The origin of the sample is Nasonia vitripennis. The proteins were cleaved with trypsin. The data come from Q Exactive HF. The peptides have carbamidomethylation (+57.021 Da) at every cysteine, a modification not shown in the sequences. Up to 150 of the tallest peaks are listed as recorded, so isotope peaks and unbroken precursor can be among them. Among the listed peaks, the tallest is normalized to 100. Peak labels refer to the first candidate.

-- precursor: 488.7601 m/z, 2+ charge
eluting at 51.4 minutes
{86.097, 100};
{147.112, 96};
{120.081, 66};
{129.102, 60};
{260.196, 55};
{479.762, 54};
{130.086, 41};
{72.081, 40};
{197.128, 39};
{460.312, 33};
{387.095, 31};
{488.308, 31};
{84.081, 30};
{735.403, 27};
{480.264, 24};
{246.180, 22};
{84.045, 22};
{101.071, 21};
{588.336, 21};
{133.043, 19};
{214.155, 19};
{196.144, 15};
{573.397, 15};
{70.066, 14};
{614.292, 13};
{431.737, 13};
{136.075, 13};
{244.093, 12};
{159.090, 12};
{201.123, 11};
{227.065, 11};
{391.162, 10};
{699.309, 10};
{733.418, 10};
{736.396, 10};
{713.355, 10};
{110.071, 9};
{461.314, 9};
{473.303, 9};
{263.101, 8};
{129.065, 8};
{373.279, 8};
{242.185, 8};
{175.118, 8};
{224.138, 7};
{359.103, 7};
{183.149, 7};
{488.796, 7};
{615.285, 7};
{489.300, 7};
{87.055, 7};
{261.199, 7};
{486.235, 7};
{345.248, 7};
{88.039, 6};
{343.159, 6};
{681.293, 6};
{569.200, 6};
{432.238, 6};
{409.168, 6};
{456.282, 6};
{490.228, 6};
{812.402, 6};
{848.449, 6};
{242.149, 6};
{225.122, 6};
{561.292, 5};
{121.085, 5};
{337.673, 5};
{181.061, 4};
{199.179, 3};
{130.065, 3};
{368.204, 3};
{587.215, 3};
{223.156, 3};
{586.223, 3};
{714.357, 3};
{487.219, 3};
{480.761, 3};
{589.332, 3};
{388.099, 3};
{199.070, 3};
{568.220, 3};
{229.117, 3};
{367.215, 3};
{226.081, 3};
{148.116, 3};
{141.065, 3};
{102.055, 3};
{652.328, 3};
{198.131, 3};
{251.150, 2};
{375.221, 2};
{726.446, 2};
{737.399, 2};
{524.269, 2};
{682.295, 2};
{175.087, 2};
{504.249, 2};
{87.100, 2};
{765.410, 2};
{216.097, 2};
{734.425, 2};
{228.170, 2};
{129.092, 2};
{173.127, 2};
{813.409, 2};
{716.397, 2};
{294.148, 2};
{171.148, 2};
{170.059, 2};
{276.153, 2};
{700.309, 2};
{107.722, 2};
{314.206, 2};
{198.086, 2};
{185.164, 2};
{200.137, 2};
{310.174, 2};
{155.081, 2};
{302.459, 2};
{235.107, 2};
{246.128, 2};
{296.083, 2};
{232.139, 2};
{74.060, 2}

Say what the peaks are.
147.112: y1; 260.196: y2; 373.279: y3; 460.312: y4; 573.397: y5; 733.418: y6; 367.215: y6++; 848.449: y7; 244.093: b2; 129.102: y1-H2O; 130.086: y1-NH3; 242.185: y2-H2O; 716.397: y6-NH3; 226.081: b2-H2O; 227.065: b2-NH3; 387.095: b3-NH3; 586.223: b5-H2O; 587.215: b5-NH3; 699.309: b6-H2O; 812.402: b7-H2O; 101.071: a1; 216.097: a2; 479.762: prec-H2O++; 173.127: int(LS-CO); 201.123: int(LS); 314.206: int(LSL); 84.045: imm. Q-NH3; 84.081: imm. K-NH3; 86.097: imm. L/I; 88.039: imm. D; 133.043: imm. C(cam); 87.100: imm. L/I isotope; 148.116: y1 isotope; 261.199: y2 isotope; 388.099: b3-NH3 isotope; 461.314: y4 isotope; 480.264: prec-H2O++ isotope; 700.309: b6-H2O isotope; 734.425: y6 isotope; 813.409: b7-H2O isotope

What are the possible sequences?
QDCLSLLK (confident, 99%)

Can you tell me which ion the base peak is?
For m/z 86.097, the assignment is imm. L/I: the immonium ion of leucine or isoleucine.

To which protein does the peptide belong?
TATA-binding protein interacting (TIP20) domain-containing protein (A0A7M7G789), residues 453 to 460.